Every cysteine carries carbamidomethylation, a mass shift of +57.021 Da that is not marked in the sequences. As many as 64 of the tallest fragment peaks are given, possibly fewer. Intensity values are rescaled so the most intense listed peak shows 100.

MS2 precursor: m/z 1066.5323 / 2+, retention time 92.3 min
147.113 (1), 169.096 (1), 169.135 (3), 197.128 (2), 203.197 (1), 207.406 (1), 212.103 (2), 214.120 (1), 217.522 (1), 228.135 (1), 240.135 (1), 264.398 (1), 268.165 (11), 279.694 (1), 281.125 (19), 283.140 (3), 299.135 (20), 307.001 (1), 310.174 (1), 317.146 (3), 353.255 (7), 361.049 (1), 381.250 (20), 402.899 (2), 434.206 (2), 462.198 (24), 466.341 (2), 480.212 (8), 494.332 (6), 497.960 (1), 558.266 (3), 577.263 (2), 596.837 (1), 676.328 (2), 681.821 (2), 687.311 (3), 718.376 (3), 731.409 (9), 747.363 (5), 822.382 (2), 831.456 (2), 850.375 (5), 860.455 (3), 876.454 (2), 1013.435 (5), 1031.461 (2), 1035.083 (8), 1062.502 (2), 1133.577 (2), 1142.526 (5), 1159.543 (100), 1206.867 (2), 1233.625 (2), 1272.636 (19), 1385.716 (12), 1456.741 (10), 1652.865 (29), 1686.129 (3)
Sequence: (+43.01)-VSSYPVALIPGQFQEYYK, 0.90
PTMs: carbamylation on the N-terminus | Error: -5.9 ppm | Precursor neutral mass: 2131.050 Da | Stretches of unproven order: V1-S3, G11-Y16
Annotation:
147.113 1 y(1)
169.096 1 ?
169.135 3 int(PV-CO)
197.128 2 int(PV)
203.197 1 ?
207.406 1 ?
212.103 2 b(2)-H2O
214.120 1 ?
217.522 1 ?
228.135 1 ?
240.135 1 ?
264.398 1 ?
268.165 11 int(PVA)
279.694 1 ?
281.125 19 ?
283.140 3 int(PGQ)
299.135 20 b(3)-H2O
307.001 1 ?
310.174 1 y(2)
317.146 3 b(3)
353.255 7 ?
361.049 1 ?
381.250 20 int(PVAL)
402.899 2 ?
434.206 2 ?
462.198 24 b(4)-H2O
466.341 2 ?
480.212 8 b(4)
494.332 6 int(PVALI)
497.960 1 ?
558.266 3 int(PGQFQ)
577.263 2 b(5)
596.837 1 ?
676.328 2 b(6)
681.821 2 ?
687.311 3 int(PGQFQE)
718.376 3 ?
731.409 9 ?
747.363 5 b(7)
822.382 2 ?
831.456 2 ?
850.375 5 ?
860.455 3 b(8)
876.454 2 ?
1013.435 5 ?
1031.461 2 ?
1035.083 8 ?
1062.502 2 y(8)
1133.577 2 ?
1142.526 5 y(9)-NH3
1159.543 100 y(9)
1206.867 2 ?
1233.625 2 ?
1272.636 19 y(10)
1385.716 12 y(11)
1456.741 10 y(12)
1652.865 29 y(14)
1686.129 3 ?

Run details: The sample comes from Homo sapiens. Experimental condition: strain: U2OS; treatment: hydroxyurea; time: 2 h; extract: His10-SUMO-2 conjugate purification (denaturing). Enzyme: trypsin. Tandem mass spectra were obtained by HCD.